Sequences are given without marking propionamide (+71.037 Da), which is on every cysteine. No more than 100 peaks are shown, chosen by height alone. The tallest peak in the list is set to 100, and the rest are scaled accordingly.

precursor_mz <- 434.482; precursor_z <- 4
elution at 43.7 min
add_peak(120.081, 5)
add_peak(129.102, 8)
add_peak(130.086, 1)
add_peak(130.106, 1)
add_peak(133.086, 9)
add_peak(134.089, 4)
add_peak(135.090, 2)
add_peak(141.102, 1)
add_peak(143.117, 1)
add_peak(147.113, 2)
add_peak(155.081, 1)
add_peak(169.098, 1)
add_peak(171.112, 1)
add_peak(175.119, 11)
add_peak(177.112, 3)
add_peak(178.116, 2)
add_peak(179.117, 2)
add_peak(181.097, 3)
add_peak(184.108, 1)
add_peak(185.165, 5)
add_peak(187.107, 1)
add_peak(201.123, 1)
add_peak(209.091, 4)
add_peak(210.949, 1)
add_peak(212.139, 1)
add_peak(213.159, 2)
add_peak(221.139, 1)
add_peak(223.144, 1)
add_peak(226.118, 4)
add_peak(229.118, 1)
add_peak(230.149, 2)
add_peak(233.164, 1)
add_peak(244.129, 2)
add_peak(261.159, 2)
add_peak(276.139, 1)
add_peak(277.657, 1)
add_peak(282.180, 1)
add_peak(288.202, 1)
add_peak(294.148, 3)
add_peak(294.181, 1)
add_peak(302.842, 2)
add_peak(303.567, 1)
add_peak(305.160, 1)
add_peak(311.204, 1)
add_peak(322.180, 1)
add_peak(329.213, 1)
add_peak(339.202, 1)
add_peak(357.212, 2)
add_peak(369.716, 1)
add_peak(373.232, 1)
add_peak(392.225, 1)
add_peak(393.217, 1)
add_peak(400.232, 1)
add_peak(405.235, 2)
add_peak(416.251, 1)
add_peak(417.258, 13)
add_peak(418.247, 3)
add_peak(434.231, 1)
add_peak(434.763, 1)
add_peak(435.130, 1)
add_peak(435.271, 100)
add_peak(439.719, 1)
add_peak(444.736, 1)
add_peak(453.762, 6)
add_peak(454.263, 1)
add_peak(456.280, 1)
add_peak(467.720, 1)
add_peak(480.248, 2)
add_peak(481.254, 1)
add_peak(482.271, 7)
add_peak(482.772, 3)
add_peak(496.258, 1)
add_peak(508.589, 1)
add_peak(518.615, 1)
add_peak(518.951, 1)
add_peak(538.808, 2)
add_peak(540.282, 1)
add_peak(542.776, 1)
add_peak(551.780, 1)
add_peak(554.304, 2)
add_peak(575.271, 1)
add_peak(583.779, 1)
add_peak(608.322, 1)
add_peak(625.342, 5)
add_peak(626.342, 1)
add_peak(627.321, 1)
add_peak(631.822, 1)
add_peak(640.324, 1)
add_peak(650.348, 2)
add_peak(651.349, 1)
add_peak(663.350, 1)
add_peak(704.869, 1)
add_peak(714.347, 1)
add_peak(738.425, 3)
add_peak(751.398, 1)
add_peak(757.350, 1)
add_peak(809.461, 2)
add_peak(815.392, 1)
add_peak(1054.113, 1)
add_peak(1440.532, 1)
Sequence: VLDKIVDHTSFSVM(ox)K (prob. 99%)
Elemental formula: C77H127N19O24S
Intensity explained: 17%
Cleavages seen: 10 of 14
Neutral mass: 1733.899 Da
Peak labels:
m/z 120.081: imm F
m/z 129.102: y1-H2O
m/z 130.086: y1-NH3
m/z 130.106: y1-H2O isotope
m/z 147.113: y1
m/z 185.165: a2
m/z 213.159: b2
m/z 230.149: y2-CH4SO
m/z 276.139: y2-H2O
m/z 294.148: y2
m/z 305.160: y5-H2O^2+
m/z 393.217: y3
m/z 416.251: y4-CH4SO
m/z 456.280: b4
m/z 467.720: y8-H2O^2+
m/z 480.248: y4
m/z 481.254: y4 isotope
m/z 551.780: y10-CH4SO^2+
m/z 575.271: y10-NH3^2+
m/z 583.779: y10^2+
m/z 608.322: y11-CH4SO^2+
m/z 627.321: y5
m/z 640.324: y11^2+
m/z 650.348: y6-CH4SO
m/z 651.349: y6-CH4SO isotope
m/z 663.350: b12-NH3^2+
m/z 714.347: y6
m/z 751.398: y7-CH4SO
m/z 815.392: y7
Likely also present: EPLGPALAHELR, charge 3, m/z 434.91; its peaks: y1 175.119, y2 288.202, y4 554.304, y5 625.342, y6 738.425, y7 809.461

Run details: The sample originates from Bos taurus. The sample: strain: German Holstein; material: kidney cortex and medulla; medium: total mixed ration, 15% crude protein. Digestion was done with trypsin. The experiment used Q Exactive HF as its mass spectrometer.